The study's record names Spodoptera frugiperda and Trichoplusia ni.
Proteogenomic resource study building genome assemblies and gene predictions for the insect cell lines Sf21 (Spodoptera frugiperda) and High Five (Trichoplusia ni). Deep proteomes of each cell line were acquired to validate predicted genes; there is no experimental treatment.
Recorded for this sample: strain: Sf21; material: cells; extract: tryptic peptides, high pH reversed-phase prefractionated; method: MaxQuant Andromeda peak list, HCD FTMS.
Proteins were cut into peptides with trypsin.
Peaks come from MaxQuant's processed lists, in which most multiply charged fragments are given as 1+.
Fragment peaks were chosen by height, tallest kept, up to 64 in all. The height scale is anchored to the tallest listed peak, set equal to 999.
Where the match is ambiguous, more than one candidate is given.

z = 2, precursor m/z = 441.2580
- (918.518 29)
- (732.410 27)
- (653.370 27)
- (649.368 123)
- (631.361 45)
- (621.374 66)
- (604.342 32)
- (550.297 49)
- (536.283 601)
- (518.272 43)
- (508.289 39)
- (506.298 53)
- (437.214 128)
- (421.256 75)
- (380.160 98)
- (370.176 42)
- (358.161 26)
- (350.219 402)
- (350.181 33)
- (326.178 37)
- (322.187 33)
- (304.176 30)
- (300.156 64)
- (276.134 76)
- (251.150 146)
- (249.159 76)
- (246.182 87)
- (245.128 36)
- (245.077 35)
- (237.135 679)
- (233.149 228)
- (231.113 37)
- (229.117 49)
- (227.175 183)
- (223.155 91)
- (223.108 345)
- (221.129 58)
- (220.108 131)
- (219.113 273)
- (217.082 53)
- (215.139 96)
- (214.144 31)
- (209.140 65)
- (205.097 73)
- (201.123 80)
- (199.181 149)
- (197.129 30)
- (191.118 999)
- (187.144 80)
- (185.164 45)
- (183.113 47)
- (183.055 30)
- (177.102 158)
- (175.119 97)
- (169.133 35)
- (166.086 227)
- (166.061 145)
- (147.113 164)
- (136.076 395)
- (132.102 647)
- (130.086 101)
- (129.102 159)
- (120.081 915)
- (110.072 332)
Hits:
- VHIADITL, secure, 99%
Mods: none
Theoretical neutral mass: 880.5018 Da
Precursor error: -0.4 ppm
Explained intensity: 38%
Bond coverage: 6 of 7
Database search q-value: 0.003
Termini: one end was not made by the enzyme
Fragment ions: 110.072 [imm(H)], 132.102 [y1], 209.140 [a2], 215.139 [y2-H2O], 233.149 [y2], 237.135 [b2], 300.156 [internal IAD], 322.187 [internal HIA], 350.219 [b3], 421.256 [b4], 437.214 [internal HIAD], 508.289 [a5], 518.272 [b5-H2O], 536.283 [b5], 621.374 [a6], 631.361 [b6-H2O], 649.368 [b6], 732.410 [b7-H2O]